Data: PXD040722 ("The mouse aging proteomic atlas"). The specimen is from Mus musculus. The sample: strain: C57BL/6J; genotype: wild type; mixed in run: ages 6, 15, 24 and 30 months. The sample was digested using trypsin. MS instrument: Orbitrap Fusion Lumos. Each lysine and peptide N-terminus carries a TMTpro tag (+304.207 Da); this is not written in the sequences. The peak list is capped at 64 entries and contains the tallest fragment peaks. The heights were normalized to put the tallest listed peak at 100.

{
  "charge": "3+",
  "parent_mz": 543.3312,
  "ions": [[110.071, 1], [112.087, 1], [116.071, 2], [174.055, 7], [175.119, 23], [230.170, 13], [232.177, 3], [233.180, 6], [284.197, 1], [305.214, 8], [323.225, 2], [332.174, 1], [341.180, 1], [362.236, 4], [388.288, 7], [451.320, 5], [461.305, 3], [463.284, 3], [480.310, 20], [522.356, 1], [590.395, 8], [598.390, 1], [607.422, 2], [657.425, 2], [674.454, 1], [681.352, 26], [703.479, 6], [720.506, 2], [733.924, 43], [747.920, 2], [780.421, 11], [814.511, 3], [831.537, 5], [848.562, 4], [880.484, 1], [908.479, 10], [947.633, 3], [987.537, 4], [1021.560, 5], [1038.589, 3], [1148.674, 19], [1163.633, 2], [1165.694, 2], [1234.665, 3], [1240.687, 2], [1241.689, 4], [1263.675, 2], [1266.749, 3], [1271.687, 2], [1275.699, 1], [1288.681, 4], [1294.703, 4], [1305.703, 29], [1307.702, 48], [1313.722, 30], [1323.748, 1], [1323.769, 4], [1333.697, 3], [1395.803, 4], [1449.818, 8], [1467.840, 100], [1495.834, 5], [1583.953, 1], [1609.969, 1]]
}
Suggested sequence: GTW(diox)VQLKR
Probability correct: 90%
Modified residues: dioxidation on W3
Formula: C61[13C]14H124N16[15N]4O19
Precursor mass error: +0.9 ppm
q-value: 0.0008
Source protein: Large ribosomal subunit protein eL21 (Rpl21, O09167)
Position in protein: 123-130
Organism: Mus musculus
Precursor neutral mass: 1626.972 Da
Residues the ladder does not order: none
Peak assignments: 681.35: b_3 | 175.12: y_1 | 1148.67: y_6-NH3 | 780.42: b_4 | 908.48: b_5 | 590.40: y_2-NH3 | 305.21: whole tag | 703.48: y_3-NH3 | 1021.56: b_6 | 831.54: y_4-NH3 | 362.24: b_1 | 848.56: y_4 | 463.28: b_2 | 947.63: y_5 | 1266.75: y_7 | 720.51: y_3 | 1165.69: y_6 | 607.42: y_2 | 112.09: Imm-R-NH3 | 880.48: a_5 | 674.45: internal-QLK